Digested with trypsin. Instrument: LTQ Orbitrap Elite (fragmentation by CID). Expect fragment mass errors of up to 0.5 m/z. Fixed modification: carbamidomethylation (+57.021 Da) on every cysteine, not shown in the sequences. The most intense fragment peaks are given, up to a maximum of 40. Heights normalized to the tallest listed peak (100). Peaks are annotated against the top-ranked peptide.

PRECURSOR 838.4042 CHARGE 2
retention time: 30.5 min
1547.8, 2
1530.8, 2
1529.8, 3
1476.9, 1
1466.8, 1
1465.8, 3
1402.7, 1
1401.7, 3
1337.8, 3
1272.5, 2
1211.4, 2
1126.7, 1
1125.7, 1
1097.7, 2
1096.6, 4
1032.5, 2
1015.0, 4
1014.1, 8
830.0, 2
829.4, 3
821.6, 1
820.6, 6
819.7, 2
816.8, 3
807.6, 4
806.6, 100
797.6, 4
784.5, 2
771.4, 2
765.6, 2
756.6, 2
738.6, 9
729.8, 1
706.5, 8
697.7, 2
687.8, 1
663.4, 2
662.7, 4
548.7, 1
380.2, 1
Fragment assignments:
820.6,y7
1096.6,y9
738.6,y12++
1401.7,b11
1529.8,b13
829.4,precursor-H2O++
821.6,y7 isotope
1402.7,b11 isotope
1530.8,b13 isotope
Candidates, best first:
1. TVTYDFERLM[Oxidation]EGAK (99%)
Formula: C73H114N18O25S; Theoretical neutral mass: 1674.7923 Da; Backbone bonds with an ion: 5 of 13; Measured neutral mass: 1674.794 Da; Residues the ladder does not order: T1-V2, T3-D5, F6-E7, R8-E11, G12-A13